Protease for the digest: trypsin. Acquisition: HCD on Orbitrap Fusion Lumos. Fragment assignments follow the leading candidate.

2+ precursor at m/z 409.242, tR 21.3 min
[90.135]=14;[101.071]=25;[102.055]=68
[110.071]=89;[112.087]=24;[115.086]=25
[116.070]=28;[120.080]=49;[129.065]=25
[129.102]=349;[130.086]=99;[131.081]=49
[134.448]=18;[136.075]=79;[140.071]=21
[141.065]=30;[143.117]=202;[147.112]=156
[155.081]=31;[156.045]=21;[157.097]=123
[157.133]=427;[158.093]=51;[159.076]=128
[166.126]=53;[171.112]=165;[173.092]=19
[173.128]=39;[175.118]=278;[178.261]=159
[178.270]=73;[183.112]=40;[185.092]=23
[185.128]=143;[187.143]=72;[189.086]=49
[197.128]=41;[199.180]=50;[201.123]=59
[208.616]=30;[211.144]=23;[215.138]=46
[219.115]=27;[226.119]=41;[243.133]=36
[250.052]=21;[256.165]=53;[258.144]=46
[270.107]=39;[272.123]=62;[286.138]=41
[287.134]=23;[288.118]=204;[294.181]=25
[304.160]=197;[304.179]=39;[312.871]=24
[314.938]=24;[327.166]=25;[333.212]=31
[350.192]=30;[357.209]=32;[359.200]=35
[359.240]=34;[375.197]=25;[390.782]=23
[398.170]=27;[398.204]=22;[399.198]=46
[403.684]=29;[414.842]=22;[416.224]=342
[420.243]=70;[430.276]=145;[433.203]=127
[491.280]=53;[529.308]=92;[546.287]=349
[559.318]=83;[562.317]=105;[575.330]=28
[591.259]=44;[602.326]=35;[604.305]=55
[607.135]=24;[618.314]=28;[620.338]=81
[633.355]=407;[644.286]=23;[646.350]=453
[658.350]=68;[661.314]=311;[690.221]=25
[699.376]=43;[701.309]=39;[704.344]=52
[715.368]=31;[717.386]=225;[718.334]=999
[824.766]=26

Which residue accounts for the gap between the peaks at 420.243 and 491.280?
The step is 71.037; alanine (A) has residue mass 71.037 and matches it.

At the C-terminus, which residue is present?
Residue: lysine (K).

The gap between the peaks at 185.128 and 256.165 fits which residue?
For a gap of 71.037, the match is alanine (A), with residue mass 71.037.

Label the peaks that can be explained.
  157.133 a2
  633.355 y7
  129.102 y1-H2O
  147.112 y1
  185.128 b2
  562.317 y6
  130.086 y1-NH3
  420.243 y4
  491.280 y5
  256.165 b3
  333.212 y3

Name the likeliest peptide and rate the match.
ALAAASSVK - 99%
Probably co-isolated: VGDLEER, charge 2, m/z 409.21; its peaks: b2 157.097, y1 175.118, b3 272.123, y2 304.160, y3 433.203, y4 546.287, y5 661.314, y6 718.334